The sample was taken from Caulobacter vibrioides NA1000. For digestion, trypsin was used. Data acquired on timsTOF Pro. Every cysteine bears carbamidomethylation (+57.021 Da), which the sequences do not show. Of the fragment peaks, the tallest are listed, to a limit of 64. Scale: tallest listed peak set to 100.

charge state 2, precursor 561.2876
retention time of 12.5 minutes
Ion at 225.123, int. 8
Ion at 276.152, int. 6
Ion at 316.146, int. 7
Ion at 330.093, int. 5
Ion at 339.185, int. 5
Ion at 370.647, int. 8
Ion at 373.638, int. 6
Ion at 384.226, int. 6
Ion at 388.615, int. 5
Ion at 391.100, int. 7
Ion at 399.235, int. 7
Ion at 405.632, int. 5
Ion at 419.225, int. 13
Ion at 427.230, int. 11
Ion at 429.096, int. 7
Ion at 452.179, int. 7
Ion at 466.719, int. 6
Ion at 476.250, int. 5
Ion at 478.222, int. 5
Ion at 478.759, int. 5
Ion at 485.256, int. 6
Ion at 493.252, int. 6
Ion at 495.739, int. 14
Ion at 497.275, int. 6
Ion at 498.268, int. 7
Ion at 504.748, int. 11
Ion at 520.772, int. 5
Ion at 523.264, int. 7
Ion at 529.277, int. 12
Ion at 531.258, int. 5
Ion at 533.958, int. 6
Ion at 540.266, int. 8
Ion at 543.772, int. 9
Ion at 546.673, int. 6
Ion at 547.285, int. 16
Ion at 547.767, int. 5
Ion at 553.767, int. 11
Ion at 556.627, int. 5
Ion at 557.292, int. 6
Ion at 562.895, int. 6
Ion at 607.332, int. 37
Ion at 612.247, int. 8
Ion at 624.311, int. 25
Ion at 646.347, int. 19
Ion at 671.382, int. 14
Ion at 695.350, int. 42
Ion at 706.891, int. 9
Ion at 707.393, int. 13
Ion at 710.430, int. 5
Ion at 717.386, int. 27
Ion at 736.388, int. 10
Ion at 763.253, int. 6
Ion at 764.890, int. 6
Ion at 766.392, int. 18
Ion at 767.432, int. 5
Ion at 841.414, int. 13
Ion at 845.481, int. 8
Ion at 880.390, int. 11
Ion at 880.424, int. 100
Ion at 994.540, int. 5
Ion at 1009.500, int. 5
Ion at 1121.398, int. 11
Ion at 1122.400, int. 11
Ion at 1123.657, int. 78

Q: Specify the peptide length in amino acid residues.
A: Length: 10 residues.

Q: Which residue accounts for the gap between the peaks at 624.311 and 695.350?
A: Gap: 71.039 | Match: alanine (A) | Residue mass: 71.037

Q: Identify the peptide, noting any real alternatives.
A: IQNAATGQYR - 99%

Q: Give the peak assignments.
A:
225.123: b2-17
399.235: a4
427.230: b4
495.739: y9-18(2+)
498.268: b5
504.748: y9(2+)
523.264: y4
624.311: y5
695.350: y6
766.392: y7
880.424: y8

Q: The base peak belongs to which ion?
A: The ion y8 accounts for m/z 880.424: the last 8 residues (NAATGQYR), charge 1+.